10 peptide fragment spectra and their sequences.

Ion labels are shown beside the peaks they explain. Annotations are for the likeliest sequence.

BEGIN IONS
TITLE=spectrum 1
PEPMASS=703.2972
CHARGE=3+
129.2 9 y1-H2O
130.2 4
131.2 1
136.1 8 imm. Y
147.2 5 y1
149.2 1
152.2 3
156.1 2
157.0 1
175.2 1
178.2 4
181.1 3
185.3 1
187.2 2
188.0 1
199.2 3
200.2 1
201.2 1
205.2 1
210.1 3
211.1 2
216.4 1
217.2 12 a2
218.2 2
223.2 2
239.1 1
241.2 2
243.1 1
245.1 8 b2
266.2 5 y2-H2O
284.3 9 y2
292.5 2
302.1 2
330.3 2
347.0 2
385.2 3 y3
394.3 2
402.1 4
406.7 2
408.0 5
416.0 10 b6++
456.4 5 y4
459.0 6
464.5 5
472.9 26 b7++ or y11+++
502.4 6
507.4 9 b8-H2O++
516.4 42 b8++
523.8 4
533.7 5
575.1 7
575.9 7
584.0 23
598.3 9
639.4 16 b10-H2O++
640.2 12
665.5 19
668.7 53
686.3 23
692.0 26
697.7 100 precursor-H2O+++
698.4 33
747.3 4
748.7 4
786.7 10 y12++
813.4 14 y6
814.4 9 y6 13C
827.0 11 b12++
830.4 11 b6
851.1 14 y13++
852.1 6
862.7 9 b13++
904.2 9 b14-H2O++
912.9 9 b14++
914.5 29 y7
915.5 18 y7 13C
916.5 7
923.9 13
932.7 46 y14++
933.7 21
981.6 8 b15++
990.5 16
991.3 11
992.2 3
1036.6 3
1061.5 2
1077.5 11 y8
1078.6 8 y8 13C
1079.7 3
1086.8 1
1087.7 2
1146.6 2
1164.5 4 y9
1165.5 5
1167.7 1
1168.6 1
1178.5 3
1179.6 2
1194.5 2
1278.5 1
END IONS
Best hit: DEYERHNSYTC[+125.0477]EATHK - fairly high, 90%

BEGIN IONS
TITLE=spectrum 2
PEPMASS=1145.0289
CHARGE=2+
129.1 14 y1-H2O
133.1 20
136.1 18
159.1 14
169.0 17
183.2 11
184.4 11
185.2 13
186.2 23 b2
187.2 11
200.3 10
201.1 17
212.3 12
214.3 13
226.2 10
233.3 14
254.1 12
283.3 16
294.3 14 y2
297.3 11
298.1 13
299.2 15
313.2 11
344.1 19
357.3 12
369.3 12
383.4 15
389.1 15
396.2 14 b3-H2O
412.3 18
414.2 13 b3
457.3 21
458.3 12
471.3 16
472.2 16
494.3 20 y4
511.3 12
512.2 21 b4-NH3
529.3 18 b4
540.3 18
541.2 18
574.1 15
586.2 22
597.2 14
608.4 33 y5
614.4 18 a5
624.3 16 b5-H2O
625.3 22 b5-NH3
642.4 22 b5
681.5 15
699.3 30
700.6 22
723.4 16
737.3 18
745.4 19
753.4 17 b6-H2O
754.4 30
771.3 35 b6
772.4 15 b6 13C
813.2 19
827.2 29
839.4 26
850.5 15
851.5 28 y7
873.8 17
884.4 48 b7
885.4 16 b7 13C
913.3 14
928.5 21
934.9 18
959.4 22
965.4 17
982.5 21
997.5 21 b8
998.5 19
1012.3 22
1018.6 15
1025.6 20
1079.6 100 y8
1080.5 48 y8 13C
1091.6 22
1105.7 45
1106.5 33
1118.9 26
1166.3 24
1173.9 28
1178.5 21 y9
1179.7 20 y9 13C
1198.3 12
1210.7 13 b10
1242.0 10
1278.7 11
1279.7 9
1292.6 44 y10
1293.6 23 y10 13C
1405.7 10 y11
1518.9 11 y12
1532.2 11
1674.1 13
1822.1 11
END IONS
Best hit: GQC[+125.0477]DLELINVC[+125.0477]NENSLFK - fairly high, 90%

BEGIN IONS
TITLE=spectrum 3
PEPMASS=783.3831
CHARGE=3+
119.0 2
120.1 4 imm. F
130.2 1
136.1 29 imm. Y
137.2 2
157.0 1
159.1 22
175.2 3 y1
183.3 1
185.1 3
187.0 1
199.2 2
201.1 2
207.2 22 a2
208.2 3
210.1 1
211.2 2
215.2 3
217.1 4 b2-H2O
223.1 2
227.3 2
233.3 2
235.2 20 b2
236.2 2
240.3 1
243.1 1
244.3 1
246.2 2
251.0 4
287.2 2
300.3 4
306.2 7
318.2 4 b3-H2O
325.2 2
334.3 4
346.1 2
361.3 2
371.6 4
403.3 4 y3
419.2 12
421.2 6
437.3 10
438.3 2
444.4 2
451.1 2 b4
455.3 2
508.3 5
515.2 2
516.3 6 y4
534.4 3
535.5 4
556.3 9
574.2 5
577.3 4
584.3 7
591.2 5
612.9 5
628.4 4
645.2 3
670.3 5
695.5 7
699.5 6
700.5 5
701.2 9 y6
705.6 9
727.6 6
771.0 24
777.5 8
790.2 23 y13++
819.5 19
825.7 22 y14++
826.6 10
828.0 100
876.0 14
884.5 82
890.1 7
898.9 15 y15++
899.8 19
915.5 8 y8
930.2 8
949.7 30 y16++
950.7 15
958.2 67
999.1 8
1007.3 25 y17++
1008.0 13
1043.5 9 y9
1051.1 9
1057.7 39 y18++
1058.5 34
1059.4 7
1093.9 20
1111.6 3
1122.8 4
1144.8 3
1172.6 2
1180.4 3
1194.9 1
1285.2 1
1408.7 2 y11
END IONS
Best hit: YATDTFAGLC[+125.0477]HQLTNALVER - fairly high, 90%

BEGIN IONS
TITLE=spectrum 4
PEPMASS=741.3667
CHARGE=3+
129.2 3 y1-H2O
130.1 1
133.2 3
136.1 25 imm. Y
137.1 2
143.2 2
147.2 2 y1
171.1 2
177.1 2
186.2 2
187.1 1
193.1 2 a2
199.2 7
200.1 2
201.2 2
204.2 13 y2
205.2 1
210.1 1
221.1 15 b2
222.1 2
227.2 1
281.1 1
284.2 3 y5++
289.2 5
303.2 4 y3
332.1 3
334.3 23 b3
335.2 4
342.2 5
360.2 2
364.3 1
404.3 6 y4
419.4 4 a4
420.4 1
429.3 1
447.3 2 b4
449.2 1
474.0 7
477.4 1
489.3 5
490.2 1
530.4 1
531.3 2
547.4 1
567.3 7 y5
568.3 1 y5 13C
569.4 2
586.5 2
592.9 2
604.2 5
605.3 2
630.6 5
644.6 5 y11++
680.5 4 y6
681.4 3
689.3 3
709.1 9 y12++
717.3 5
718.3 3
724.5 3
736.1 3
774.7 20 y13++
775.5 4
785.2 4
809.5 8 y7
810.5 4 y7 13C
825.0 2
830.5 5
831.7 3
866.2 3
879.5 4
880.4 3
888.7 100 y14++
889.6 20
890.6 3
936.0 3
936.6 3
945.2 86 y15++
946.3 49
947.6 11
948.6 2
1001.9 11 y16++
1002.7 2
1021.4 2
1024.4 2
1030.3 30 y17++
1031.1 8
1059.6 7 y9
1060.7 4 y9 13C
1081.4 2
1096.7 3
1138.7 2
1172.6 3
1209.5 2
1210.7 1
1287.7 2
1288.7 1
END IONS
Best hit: YGIIC[+125.0477]MEDLIHEIYTVGK - fairly high, 90%

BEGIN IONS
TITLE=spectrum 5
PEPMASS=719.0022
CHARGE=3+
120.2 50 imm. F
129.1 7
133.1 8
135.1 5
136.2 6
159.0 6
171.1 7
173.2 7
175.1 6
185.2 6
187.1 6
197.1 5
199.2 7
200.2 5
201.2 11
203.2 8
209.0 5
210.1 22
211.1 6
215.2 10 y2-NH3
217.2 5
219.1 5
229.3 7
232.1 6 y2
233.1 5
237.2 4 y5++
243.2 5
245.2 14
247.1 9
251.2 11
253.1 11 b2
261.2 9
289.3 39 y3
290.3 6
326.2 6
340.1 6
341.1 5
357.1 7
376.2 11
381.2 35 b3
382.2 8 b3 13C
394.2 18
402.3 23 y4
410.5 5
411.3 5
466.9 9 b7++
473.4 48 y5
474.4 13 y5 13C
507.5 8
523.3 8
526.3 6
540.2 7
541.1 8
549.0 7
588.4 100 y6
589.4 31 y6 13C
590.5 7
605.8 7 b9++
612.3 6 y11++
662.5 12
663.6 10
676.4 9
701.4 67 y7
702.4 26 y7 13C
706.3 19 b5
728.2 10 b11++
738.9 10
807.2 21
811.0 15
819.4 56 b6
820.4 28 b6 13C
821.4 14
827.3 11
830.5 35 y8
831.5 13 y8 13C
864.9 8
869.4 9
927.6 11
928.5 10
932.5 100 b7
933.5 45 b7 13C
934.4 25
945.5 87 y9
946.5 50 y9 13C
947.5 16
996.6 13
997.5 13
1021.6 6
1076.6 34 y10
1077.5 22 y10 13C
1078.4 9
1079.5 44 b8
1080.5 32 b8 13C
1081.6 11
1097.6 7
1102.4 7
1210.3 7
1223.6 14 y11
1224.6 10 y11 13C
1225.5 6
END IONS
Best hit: DHQPC[+125.0477]IIFMDEIDAIGGR - fairly high, 90%

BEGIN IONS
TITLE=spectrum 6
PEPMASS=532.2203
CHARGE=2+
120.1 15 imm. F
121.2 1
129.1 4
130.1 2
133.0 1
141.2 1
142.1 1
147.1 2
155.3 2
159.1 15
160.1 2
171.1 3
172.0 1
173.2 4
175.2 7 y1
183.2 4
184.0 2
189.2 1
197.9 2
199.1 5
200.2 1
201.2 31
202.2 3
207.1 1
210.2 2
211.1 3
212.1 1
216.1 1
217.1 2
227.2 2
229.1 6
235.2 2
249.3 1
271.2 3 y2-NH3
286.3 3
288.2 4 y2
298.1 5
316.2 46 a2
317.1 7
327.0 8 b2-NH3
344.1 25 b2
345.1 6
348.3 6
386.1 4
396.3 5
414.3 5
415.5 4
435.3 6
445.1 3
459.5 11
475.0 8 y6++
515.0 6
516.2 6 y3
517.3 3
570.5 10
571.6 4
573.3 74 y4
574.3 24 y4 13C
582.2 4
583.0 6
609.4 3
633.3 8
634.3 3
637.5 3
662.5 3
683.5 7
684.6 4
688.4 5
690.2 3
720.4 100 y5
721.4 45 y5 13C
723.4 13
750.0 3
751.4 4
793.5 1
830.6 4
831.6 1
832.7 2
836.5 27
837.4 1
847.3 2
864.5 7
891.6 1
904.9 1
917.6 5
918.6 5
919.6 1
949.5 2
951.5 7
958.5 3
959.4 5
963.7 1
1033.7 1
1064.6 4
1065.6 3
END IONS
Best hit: DC[+125.0477]FGC[+125.0477]LR - fairly high, 90%

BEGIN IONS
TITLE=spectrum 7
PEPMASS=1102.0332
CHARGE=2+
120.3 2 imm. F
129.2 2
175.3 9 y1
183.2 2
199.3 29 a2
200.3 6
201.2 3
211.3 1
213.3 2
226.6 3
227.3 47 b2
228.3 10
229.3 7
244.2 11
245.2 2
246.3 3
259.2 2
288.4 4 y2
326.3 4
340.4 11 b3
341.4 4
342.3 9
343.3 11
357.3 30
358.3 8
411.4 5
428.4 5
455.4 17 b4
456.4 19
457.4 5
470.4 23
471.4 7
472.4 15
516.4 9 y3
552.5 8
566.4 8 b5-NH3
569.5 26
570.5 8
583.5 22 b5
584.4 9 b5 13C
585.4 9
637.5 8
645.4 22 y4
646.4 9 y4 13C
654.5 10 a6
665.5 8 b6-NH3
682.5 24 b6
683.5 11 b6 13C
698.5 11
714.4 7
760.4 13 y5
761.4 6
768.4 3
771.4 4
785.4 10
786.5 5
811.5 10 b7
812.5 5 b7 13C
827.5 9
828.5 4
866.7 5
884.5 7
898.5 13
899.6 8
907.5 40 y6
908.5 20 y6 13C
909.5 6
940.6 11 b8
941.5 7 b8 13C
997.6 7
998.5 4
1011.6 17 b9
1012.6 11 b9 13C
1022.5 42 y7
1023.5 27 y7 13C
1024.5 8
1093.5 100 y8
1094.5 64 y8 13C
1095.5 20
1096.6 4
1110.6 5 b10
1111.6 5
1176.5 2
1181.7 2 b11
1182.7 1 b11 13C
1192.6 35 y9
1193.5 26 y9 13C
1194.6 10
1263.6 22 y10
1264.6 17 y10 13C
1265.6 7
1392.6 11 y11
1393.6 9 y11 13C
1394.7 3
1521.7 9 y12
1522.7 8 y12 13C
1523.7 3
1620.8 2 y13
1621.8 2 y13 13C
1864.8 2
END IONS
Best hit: ILLDQVEEAVADFDEC[+125.0477]IR - fairly high, 90%

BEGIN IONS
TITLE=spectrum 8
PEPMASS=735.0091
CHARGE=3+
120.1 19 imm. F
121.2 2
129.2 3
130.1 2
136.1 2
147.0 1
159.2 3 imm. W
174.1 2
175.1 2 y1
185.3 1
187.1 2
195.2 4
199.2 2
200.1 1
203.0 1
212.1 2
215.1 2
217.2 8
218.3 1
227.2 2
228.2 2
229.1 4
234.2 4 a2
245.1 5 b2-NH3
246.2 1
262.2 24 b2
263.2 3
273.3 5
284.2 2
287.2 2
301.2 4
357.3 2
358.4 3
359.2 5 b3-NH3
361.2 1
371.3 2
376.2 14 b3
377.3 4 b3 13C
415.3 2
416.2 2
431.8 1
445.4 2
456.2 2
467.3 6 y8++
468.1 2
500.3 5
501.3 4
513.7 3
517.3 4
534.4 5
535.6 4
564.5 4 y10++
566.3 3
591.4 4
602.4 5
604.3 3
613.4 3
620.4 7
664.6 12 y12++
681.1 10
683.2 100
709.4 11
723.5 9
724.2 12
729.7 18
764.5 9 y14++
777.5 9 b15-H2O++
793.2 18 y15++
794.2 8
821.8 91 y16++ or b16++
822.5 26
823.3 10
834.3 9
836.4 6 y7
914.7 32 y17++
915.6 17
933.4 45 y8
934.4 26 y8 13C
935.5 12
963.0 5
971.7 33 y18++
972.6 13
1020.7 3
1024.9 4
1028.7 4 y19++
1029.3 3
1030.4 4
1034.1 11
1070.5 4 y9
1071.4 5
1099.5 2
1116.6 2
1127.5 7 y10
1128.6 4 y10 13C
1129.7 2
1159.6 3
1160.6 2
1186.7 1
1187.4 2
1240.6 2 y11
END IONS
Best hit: FNNWGGSLSLGHPFGATGC[+125.0477]R - fairly high, 90%

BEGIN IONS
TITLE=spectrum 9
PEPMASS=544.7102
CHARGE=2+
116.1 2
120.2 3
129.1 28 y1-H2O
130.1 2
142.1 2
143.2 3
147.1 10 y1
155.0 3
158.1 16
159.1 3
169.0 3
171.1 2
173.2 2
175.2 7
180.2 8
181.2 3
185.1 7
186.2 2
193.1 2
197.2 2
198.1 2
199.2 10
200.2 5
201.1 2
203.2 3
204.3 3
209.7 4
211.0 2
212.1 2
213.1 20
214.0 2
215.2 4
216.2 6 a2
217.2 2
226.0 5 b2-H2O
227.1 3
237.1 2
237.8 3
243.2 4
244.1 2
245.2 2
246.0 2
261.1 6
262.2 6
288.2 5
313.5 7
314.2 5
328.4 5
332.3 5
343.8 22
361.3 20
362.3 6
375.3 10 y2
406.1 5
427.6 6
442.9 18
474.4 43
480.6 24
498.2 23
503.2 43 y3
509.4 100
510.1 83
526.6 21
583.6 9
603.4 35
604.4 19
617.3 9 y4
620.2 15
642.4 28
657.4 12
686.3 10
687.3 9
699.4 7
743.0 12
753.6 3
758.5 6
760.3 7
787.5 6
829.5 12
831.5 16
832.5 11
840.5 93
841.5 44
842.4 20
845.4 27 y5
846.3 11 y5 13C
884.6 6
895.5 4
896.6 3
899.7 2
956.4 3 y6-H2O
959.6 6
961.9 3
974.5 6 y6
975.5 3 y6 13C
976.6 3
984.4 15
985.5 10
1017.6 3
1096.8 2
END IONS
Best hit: NEC[+125.0477]NQC[+125.0477]K - fairly high, 90%

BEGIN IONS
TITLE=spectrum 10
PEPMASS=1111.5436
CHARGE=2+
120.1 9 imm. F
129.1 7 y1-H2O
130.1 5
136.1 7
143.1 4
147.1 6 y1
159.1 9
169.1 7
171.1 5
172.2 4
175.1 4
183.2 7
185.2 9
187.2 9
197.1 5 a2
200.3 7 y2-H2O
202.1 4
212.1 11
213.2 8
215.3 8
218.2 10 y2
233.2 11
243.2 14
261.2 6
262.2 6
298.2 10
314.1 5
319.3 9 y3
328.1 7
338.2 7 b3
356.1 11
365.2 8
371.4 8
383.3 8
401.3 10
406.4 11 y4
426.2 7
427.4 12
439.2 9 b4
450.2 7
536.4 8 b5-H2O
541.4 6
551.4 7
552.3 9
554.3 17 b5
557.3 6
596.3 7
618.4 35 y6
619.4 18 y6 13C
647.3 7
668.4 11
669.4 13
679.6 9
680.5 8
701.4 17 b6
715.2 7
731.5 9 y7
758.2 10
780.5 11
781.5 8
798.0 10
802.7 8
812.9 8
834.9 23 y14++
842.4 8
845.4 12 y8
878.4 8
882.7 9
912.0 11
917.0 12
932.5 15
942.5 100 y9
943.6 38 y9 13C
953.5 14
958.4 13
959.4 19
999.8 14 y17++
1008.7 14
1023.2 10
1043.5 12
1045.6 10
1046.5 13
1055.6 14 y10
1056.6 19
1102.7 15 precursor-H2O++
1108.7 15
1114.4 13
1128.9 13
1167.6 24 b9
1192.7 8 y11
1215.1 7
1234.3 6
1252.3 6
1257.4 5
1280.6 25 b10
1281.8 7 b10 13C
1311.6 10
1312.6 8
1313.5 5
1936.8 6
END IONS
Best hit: [-17.0265]-QLLTDFC[+125.0477]THLPNLPDSTAK - fairly high, 90%

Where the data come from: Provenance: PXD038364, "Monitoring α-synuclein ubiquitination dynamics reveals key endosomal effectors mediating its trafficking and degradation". The sample originates from Homo sapiens. Protein cleavage by trypsin. Fragment m/z values are accurate only to about 0.5.